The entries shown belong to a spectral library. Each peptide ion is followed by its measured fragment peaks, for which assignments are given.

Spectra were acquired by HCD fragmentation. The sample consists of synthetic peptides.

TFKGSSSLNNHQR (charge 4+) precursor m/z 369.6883
110.070	66	immonium H
120.080	172	immonium F
129.102	365	?
173.127	66	?
175.118	92	y1
220.620	74	y3^2
221.128	212	a2
221.963	64	?
230.967	174	?
248.978	66	?
276.170	106	int. FK
281.653	70	?
290.969	577	?
291.931	109	?
292.006	211	?
303.176	114	y2
327.153	64	?
334.663	262	y5^2
348.845	75	?
351.516	295	?
351.891	158	?
353.940	127	?
354.853	81	?
356.178	164	?
356.428	191	?
360.445	101	?
360.683	216	?
360.933	191	?
362.973	65	?
364.191	94	?
364.688	76	?
364.934	69	?
365.184	354	precursor-H2O^4
365.435	259	precursor-NH3^4
386.552	121	?
387.914	110	?
391.208	325	y6^2
404.201	211	?
406.230	237	?
409.876	452	y11^3
426.205	66	y7-NH3^2
429.569	146	?
433.864	71	?
434.722	383	y7^2
440.238	115	y3
441.878	66	?
446.895	83	?
452.894	131	?
453.227	239	b9-NH3^2
458.578	351	?
458.900	999	y12^3
461.257	104	?
461.741	82	b9^2
470.749	187	?
478.237	197	y8^2
505.255	76	?
506.269	200	?
541.259	79	y10-H2O^2
541.750	95	y10-NH3^2
542.259	90	?
550.265	779	y10^2
1283.639	69	?
1387.548	70	?
1401.458	68	?
Probability: 99%

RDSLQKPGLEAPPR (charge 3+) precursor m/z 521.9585
120.080	72	?
129.102	763	?
130.086	73	?
131.081	81	?
136.076	122	?
143.118	72	int. GL-CO
147.113	163	?
155.082	194	int. PG
157.097	63	?
159.076	104	?
171.112	114	int. GL
173.128	104	int. SL-CO
175.120	144	y1
185.092	159	?
185.128	64	?
199.107	86	?
201.123	108	int. SL
215.140	63	?
240.134	222	?
244.166	108	?
268.165	142	int. PGL
272.135	65	b2
350.723	115	?
351.212	60	y3-H2O
352.198	82	y3-NH3
369.224	316	y3
397.206	72	int. PGLE
399.234	62	?
413.230	175	b7^2
418.735	744	y8^2
440.263	470	y4
442.764	607	?
444.260	139	a4
472.251	384	b4
482.783	97	y9^2
484.288	95	?
489.274	61	b9-H2O^2
498.273	173	?
512.777	71	?
513.263	82	?
515.950	72	precursor-H2O^3
516.286	280	precursor-NH3^3
562.811	70	b10^2
569.305	526	y5
572.315	190	a5
583.283	64	b5-NH3
598.324	69	b11^2
600.310	735	b5
617.333	321	?
674.381	65	?
682.390	201	y6
696.322	63	?
700.437	291	?
711.378	104	b6-NH3
728.405	905	b6
729.422	227	?
739.411	467	y7
745.373	149	?
787.471	69	?
799.413	92	?
836.462	999	y8
844.442	191	?
884.519	148	?
945.484	83	?
Probability: 99%

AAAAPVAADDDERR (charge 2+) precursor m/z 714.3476
115.086	102	a2
129.102	180	?
141.102	196	int. AP-CO
143.082	481	b2
147.112	126	?
169.097	425	int. AP
169.133	219	int. PV-CO
175.119	416	y1
197.128	159	int. PV
199.107	89	?
212.103	81	?
214.119	999	b3
218.149	130	?
227.102	176	?
240.133	151	int. AAP
257.160	120	a4
268.166	183	int. APV
272.124	80	?
285.156	193	b4
298.140	80	?
311.171	91	int. AAAP
331.216	114	y2
339.203	113	int. AAPV
342.129	472	?
398.163	224	?
401.171	86	?
410.237	87	?
413.165	257	?
434.225	96	?
443.244	96	y3-NH3
454.225	100	?
460.264	196	y3
472.204	95	?
474.214	101	y8^2
540.253	90	?
557.281	79	y4-H2O
558.266	78	y4-NH3
563.762	158	y10-NH3^2
572.273	863	y10^2
575.293	170	y4
600.296	86	?
607.794	274	y11^2
618.308	821	?
643.307	124	y12^2
672.307	105	y5-H2O
673.297	101	y5-NH3
684.292	79	?
690.320	96	y5
705.354	77	precursor-H2O^2
733.337	113	?
739.290	80	?
898.501	82	?
929.399	87	y8-H2O
930.395	133	y8-NH3
951.411	75	?
969.434	128	?
987.447	135	?
1015.470	374	?
1083.509	129	?
1125.536	133	y10-H2O
1126.517	201	y10-NH3
1130.496	93	?
1143.535	155	y10
1271.577	84	?
Probability: 99%

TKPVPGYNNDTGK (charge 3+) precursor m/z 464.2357
129.102	321	y1-H2O
136.075	374	immonium Y
147.112	56	y1
169.134	162	int. PV-CO
172.107	53	?
197.129	188	int. PV
204.132	62	y2
212.138	73	b2-H2O
230.149	355	b2
244.165	270	?
248.167	144	?
276.678	83	?
290.673	58	b6^2
305.180	110	y3
324.651	136	y6^2
353.216	136	?
357.702	68	?
358.210	354	?
372.206	201	b7^2
384.221	82	?
391.233	114	?
397.669	68	y7-NH3^2
406.181	224	y7^2
409.245	129	b4-NH3
420.208	114	y4
426.269	335	b4
429.231	101	b8^2
444.876	75	?
445.204	87	?
452.561	111	?
453.216	71	?
455.223	56	?
455.731	98	?
457.558	98	?
457.888	178	?
458.230	316	precursor-H2O^3
458.561	585	precursor-NH3^3
474.705	234	y9-NH3^2
481.835	96	?
483.219	999	y9^2
532.258	95	?
534.251	318	y5
547.285	97	?
569.787	78	?
572.769	102	y11-NH3^2
580.344	449	b6
581.268	255	?
581.779	140	?
585.815	64	?
586.311	117	?
594.296	53	b11^2
631.263	154	y6-NH3
648.293	886	y6
649.284	345	?
650.276	63	?
659.256	54	?
683.370	253	?
743.403	118	b7
794.329	54	y7-NH3
811.363	142	y7
851.355	60	y8-NH3
868.378	246	y8
948.409	60	y9-NH3
965.436	192	y9
Probability: 99%

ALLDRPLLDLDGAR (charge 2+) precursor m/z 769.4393
112.087	29	immonium R-NH3
115.087	48	?
120.081	55	?
129.102	32	?
143.118	61	?
147.113	40	?
157.134	105	a2
158.092	54	y1-NH3
171.113	105	?
175.119	212	y1
185.129	141	b2
216.098	51	?
226.119	102	?
229.121	27	int. LD
244.093	57	int. DGA
286.150	62	y3-NH3
303.178	999	y3
368.192	66	?
401.177	38	y4-NH3
449.221	27	?
531.289	464	y5
541.351	37	?
552.315	28	b5-NH3
554.812	53	y10-NH3^2
563.323	574	y10^2
569.341	176	b5
595.354	36	?
626.772	52	?
627.275	127	?
646.315	61	y6
664.332	30	?
703.342	35	?
732.405	31	?
748.432	26	?
759.402	50	y7
760.436	103	precursor-H2O^2
760.932	114	precursor-NH3^2
764.418	31	?
779.480	28	b7
823.466	69	?
831.397	69	?
845.490	29	?
892.563	43	b8
930.465	72	?
969.536	329	y9
1001.507	95	?
1007.588	422	b9
1055.438	30	?
1061.542	44	?
1062.553	77	?
1063.559	85	?
1108.619	32	y10-NH3
1120.666	26	b10
1148.570	58	?
1156.495	43	?
1163.726	30	?
1223.645	57	y11-NH3
1235.700	445	b11
1252.535	48	?
1253.543	90	?
1335.776	35	?
1336.734	55	y12-NH3
1363.772	40	?
1381.772	27	?
Probability: 99%